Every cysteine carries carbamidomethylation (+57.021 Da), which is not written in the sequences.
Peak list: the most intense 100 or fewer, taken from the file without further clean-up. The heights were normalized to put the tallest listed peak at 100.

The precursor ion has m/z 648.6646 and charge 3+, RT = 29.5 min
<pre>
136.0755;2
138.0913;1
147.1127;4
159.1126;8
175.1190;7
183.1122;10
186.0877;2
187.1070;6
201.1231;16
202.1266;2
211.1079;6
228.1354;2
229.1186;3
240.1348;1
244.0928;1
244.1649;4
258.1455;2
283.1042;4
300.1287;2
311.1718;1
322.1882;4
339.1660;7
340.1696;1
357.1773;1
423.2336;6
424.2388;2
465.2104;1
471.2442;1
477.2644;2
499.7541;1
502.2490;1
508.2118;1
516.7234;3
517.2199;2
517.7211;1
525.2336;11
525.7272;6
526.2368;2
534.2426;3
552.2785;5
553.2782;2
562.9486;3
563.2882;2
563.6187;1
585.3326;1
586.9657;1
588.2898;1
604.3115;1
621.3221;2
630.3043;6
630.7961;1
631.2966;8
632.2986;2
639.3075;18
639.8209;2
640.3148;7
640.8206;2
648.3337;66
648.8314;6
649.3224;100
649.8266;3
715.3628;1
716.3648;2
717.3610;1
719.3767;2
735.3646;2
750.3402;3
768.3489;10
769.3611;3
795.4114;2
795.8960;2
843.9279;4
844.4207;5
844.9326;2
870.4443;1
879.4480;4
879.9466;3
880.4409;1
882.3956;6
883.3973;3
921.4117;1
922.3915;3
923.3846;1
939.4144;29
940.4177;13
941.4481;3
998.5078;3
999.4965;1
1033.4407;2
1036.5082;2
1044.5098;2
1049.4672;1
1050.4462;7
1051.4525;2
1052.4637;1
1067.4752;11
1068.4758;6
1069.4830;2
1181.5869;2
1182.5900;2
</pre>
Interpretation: SVAPTGHLHTVEFHQQR
Confidence: firm
Mods: none | Calculated monoisotopic mass: 1942.9762 Da | Precursor mass error: -2.2 ppm | Share of listed intensity explained: 10% | Bond coverage: 9 of 16
Fragment annotation:
159.1126 a2
175.1190 y1
187.1070 b2
844.4207 y6
843.9279 y14++
879.4480 y15++
879.9466 y15++ isotope
716.3648 y11++
1181.5869 y9
1182.5900 y9 isotope
1044.5098 y8
258.1455 b3
795.4114 y13++
880.4409 y15++ 2nd isotope
715.3628 y5
240.1348 b3-H2O
870.4443 y15-H2O++
Looks chimeric with: EVQGNESETFR (2+, m/z 648.30): b2 229.1186, y2 322.1882, b3 357.1773, y3 423.2336, y4 552.2785, y5 639.3075, y6 768.3489, y7 882.3956, y8 939.4144, y9 1067.4752

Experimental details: Sample organism: Mus musculus. Conditions of this sample: strain: C57BL/6; material: jejunum enterocytes. Proteolytic enzyme: trypsin. Fragment ions were generated by HCD.